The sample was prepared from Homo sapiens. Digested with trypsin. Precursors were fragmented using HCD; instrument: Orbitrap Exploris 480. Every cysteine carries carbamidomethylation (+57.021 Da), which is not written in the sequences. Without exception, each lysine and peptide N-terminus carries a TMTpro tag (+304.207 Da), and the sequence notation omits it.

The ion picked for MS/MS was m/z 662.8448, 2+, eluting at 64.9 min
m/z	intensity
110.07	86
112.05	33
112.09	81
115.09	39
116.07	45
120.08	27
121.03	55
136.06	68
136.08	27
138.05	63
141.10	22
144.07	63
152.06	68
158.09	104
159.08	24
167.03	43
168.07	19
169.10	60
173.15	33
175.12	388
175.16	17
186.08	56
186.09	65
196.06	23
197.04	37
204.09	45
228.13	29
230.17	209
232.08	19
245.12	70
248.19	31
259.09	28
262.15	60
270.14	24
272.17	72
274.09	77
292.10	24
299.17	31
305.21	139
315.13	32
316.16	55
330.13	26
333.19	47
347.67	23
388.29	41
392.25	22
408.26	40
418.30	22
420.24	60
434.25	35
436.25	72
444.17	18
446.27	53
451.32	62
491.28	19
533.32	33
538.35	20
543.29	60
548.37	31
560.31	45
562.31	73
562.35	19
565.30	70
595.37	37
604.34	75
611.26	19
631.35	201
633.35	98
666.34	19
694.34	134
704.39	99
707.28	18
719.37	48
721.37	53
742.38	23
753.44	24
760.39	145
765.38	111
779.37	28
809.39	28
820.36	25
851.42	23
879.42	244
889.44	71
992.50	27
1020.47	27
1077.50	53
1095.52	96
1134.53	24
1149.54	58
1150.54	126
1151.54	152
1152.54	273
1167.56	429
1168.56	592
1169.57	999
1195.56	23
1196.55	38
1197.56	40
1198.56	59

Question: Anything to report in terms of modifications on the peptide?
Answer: Negative.

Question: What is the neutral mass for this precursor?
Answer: Evaluating 2 × (m/z − 1.00728) gives 1323.675 Da.

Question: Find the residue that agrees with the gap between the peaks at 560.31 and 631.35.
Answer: The observed gap, 71.04, agrees with the residue mass of alanine (A), 71.04.

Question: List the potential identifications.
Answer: {"MEEANLASR": "secure, 99%"}

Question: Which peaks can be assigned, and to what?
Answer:
- imm. R-NH3, 112.09
- y(1)-NH3, 158.09
- y(1), 175.12
- y(2)-NH3, 245.12
- y(2), 262.15
- internal ANL, 299.17
- intact tag, 305.21
- internal EAN, 315.13
- y(3)-NH3, 316.16
- internal EEA, 330.13
- y(3), 333.19
- a(1), 408.26
- b(1), 436.25
- internal EEAN, 444.17
- y(4), 446.27
- y(5)-NH3, 543.29
- y(5), 560.31
- b(2), 565.30
- y(6), 631.35
- a(3), 666.34
- b(3), 694.34
- y(7)-H2O, 742.38
- y(7), 760.39
- b(4), 765.38
- a(5), 851.42
- b(5), 879.42
- y(8), 889.44
- b(6), 992.50